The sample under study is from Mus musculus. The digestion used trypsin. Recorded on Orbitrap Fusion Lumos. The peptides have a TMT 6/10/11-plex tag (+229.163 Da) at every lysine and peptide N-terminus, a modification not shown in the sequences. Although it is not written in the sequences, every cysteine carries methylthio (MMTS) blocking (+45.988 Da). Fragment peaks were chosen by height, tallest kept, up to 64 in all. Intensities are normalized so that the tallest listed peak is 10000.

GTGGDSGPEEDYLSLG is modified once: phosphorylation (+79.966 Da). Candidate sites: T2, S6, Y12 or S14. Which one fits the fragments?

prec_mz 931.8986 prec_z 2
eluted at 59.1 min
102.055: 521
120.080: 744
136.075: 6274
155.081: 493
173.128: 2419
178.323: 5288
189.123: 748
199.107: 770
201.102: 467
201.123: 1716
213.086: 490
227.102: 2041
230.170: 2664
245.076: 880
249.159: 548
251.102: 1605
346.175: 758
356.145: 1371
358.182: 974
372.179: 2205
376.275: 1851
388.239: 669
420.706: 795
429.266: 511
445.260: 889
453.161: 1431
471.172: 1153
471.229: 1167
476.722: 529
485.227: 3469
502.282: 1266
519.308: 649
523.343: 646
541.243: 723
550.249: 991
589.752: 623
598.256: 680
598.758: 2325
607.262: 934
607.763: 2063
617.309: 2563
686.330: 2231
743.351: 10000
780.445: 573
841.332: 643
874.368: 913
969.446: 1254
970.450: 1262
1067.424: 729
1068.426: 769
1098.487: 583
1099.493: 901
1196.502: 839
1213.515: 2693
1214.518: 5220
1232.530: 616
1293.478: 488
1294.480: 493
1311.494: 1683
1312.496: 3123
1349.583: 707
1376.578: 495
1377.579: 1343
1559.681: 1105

The ions b(3) at 445.260, b(4) at 502.282 and b(5) at 617.309 fit S6 and not T2. The ion evidence from b(7) at 841.332, b(9) at 1067.424 and b(11) at 1311.494 matches a modified S6 and not a modification on Y12. b(7) at 841.332, b(9) at 1067.424 and b(11) at 1311.494: consistent with S6, not with S14. The answer is S6, corresponding to GTGGDS[Phospho]GPEEDYLSLG.

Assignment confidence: 0.99
Ion assignments: y(2) +LG (189.123) | b(2) +GT (388.239) | b(3) +G (445.260) | b(4) +G (502.282) | b(5) +D (617.309) | b(7) +S[Phospho]G (841.332) | b(9) +PE (1067.424) | b(11) +ED (1311.494) | y(14)-H3PO4 (1377.579) | b(6)-H3PO4 (686.330) | b(7)-H3PO4 (743.351) | b(9)-H3PO4 (969.446) | b(10)-H3PO4 (1098.487) | b(11)-H3PO4 (1213.515) | b(11)-H2O (1293.478) | b(12)-H3PO4 (1376.578) | int(PEE) (356.145) | int(PEED) (471.172) | immonium E (102.055) | immonium Y (136.075) | intact tag (230.170) | b(9)-H3PO4 13C (970.450) | b(9) 13C (1068.426) | b(11)-H2O 13C (1294.480)